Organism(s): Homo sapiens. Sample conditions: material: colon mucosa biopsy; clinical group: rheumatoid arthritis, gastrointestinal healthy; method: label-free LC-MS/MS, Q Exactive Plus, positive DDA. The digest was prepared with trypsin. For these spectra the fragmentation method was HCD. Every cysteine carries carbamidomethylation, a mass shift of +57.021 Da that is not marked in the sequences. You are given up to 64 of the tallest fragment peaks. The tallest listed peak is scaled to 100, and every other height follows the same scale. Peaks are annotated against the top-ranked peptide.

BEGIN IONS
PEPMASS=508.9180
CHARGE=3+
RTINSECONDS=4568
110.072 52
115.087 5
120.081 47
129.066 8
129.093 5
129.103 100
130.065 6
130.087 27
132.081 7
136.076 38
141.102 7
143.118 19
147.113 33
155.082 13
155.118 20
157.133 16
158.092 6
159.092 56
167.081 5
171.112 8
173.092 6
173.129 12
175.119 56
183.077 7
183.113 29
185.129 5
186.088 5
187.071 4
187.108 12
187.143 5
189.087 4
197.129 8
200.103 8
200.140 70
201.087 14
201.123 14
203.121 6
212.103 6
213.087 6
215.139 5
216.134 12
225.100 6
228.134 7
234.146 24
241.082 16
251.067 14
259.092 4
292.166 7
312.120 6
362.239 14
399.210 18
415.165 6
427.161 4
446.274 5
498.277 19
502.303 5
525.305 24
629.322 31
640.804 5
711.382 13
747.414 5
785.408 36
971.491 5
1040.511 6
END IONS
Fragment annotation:
* 147.113 = y_1 +K
* 234.146 = y_2 +S
* 362.239 = y_3 +K
* 525.305 = y_4 +Y
* 711.382 = y_5 +W
* 1040.511 = y_8 +AEE
* 228.134 = b_2 +NL
* 129.103 = y_1-18
* 130.087 = y_1-17
* 216.134 = y_2-18
* 200.140 = a_2
* 136.076 = immonium Y
* 159.092 = immonium W
Candidate: NLQEAEEWYKSK
Certainty: 90%
Formula: C68H101N17O23
Mass error: +4.3 ppm
Matched intensity: 40%
Backbone bonds with an ion: 7 of 11